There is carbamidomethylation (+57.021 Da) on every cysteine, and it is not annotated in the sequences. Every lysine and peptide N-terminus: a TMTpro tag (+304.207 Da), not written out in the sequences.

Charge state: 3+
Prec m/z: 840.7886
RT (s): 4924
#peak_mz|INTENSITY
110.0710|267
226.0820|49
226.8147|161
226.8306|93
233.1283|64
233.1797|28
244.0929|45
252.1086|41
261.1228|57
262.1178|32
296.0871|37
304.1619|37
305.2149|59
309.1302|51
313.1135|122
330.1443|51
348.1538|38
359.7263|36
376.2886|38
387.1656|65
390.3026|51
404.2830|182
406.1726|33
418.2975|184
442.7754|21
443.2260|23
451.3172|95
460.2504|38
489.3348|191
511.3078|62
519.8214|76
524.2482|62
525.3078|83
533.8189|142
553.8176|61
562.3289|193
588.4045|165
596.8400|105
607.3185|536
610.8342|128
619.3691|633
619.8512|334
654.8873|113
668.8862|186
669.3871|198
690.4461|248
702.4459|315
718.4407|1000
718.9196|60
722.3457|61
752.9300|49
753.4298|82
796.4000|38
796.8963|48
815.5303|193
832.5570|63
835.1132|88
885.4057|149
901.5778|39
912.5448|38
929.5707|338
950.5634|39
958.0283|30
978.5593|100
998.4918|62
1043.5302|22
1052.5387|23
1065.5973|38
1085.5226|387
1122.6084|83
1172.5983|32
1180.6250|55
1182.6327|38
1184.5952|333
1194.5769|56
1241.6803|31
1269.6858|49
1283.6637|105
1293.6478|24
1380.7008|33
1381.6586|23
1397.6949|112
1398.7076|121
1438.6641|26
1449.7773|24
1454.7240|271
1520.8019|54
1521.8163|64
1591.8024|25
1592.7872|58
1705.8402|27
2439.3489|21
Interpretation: IAVNLNHGNVVSIYDFGVER
Confidence: very strong, 99%
Lower-ranked matches: none close
Elemental formula: C107[13C]7H179N29[15N]2O33; Calculated monoisotopic mass: 2519.3457 Da; Cleavages seen: 17 of 19; Protein's organism: Bdellovibrio bacteriovorus
Fragment matches: [(304.1619, "y2"), (460.2504, "y4"), (607.3185, "y5"), (722.3457, "y6"), (885.4057, "y7"), (998.4918, "y8"), (1085.5226, "y9"), (1184.5952, "y10"), (1283.6637, "y11"), (1397.6949, "y12"), (1454.7240, "y13"), (796.4000, "y14++"), (1705.8402, "y15"), (418.2975, "b1"), (489.3348, "b2"), (588.4045, "b3"), (702.4459, "b4"), (815.5303, "b5"), (929.5707, "b6"), (533.8189, "b7++"), (562.3289, "b8++"), (668.8862, "b10++"), (443.2260, "y4-NH3"), (1043.5302, "y19-NH3++"), (912.5448, "b6-NH3"), (525.3078, "b7-NH3++"), (553.8176, "b8-NH3++"), (610.8342, "b9-NH3++"), (752.9300, "b12-H2O++"), (753.4298, "b12-NH3++"), (390.3026, "a1"), (901.5778, "a6"), (835.1132, "precursor-NH3+++"), (252.1086, "int(NH)"), (309.1302, "int(NHG)"), (110.0710, "imm H"), (305.2149, "cleaved tag"), (669.3871, "b10++ iso1"), (796.8963, "y14++ iso1"), (1398.7076, "y12 iso1")]

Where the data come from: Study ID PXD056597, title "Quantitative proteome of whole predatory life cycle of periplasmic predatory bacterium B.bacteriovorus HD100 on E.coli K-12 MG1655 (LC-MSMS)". This one is from Bdellovibrio bacteriovorus HD100. Sample conditions: strain: HD100 and K-12 MG1655; material: cell pellet; genotype: wild type; medium: Ca/HEPES buffer. enzyme=trypsin. Spectra from Orbitrap Fusion Lumos.